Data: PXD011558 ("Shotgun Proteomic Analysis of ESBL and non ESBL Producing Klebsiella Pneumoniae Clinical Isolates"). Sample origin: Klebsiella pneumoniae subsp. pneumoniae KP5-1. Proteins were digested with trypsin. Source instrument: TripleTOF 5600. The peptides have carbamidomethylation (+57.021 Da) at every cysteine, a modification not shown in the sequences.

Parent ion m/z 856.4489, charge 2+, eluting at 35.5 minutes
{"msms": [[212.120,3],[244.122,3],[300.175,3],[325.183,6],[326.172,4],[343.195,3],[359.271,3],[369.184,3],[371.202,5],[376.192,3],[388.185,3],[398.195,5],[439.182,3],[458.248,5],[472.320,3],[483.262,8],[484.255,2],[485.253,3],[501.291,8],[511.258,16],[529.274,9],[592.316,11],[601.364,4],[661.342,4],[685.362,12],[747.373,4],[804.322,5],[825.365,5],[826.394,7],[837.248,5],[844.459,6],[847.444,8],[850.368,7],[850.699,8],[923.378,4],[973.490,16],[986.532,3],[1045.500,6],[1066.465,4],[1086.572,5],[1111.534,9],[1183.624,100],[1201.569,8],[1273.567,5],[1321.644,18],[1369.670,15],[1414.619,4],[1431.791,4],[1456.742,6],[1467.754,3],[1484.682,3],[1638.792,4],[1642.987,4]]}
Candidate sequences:
1) LAASWPLEQDELLAR - 0.99
Modified residues: none | Backbone bonds with an ion: 7 of 14 | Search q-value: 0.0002 | Order not fixed by the main ion series: L1-A3, E8-D10, L12-R15
Fragment annotation: 325.18 is b4-H2O+; 343.20 is b4+; 472.32 is y4+; 484.26 is internal SWPL; 511.26 is b5-H2O+; 529.27 is b5+; 592.32 is y10++; 601.36 is y5+; 685.36 is y11++; 847.44 is precursor-H2O++; 973.49 is y8+; 1086.57 is y9+; 1111.53 is b10+; 1183.62 is y10+; 1456.74 is y12+